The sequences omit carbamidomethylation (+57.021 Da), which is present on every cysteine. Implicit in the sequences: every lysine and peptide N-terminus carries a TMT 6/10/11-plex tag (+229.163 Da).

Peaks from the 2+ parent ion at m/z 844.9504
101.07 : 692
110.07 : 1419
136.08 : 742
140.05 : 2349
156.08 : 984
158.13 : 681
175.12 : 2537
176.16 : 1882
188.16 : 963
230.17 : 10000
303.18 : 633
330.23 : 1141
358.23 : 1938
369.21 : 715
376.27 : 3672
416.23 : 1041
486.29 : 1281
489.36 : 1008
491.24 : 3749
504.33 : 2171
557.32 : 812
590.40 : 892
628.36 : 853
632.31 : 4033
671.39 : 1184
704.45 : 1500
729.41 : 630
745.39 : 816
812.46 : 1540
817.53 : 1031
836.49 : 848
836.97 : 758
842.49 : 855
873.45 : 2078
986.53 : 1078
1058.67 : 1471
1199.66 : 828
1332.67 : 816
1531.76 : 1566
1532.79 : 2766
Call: QQAATLIQDMGQR - near certain, 99%
Mods: only the fixed ones | Molecular formula: C67[13C]4H122N21[15N]O23S | Calculated monoisotopic mass: 1687.8878 Da | Precursor error: -0.9 ppm | Matched intensity: 38% | Protein: Cyclin-like domain-containing protein (NEMVEDRAFT_v1g99661, A7S058) | Species: Nematostella vectensis
Marked peaks: y1 = 175.12; y2 = 303.18; y4 = 491.24; b1 = 358.23; b2 = 486.29; b3 = 557.32; b4 = 628.36; b5 = 729.41; b6 = 842.49; a1 = 330.23; imm(Q) = 101.07; cleaved tag = 230.17

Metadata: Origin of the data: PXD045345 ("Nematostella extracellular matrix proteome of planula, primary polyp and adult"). The specimen is from Nematostella vectensis. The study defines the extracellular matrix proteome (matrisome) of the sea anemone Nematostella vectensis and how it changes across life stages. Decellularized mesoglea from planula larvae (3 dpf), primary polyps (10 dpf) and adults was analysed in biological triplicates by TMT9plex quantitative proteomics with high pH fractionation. Sample details: material: decellularized mesoglea (extracellular matrix). Digestion enzyme: trypsin. Acquired on Q Exactive.